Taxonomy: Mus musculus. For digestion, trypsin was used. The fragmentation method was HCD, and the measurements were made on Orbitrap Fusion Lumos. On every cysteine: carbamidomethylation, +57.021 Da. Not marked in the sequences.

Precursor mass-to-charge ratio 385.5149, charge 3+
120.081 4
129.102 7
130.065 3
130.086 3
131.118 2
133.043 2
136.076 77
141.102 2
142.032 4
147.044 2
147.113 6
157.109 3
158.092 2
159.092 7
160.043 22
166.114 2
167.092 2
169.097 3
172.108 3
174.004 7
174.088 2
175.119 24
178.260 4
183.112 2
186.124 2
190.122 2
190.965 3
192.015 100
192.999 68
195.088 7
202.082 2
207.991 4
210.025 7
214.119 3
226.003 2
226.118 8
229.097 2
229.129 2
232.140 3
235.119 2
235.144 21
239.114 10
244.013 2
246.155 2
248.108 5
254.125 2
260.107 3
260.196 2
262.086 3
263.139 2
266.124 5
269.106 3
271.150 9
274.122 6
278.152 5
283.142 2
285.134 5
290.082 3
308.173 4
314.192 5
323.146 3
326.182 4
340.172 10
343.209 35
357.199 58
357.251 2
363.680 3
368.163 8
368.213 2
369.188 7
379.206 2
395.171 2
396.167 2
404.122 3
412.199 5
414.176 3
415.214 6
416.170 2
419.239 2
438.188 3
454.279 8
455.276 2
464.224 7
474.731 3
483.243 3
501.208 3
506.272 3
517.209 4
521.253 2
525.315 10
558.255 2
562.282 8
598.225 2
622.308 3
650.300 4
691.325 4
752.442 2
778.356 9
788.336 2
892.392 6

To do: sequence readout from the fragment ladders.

At charge 3+, a precursor m/z of 385.5149 gives a neutral mass of 1153.523 Da.

Starting from water plus a proton (19.018), the y series reads from the C-terminus:
y1 147.113: +128.095 = K
y2 278.152: +131.039 = M
y3 415.214: +137.062 = H
y4 562.282: +147.068 = F
y5 691.325: +129.043 = E
y6 778.356: +87.031 = S
y7 892.392: +114.036 = N
Beyond the last y ion, up to the whole peptide (MH+): 262.14 = tentatively V + Y, order unknown

So far the sequence reads <gap 262.14>NSEFHMK, with masses in place of the unread parts.

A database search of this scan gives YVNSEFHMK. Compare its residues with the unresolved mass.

- YV: calculated 262.132, observed 262.14
Its calculated mass is 1153.523 Da, and the precursor gives 1153.523.

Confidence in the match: confident, 99%
Peaks accounted for:
- 120.081: imm(F)
- 129.102: y1-H2O
- 130.086: y1-NH3
- 136.076: imm(Y)
- 147.113: y1
- 235.144: a2
- 263.139: b2
- 278.152: y2
- 396.167: int. EFH-H2O
- 414.176: int. EFH
- 415.214: y3
- 438.188: y7-NH3^2
- 501.208: int. SEFH
- 562.282: y4
- 691.325: y5
- 778.356: y6
- 892.392: y7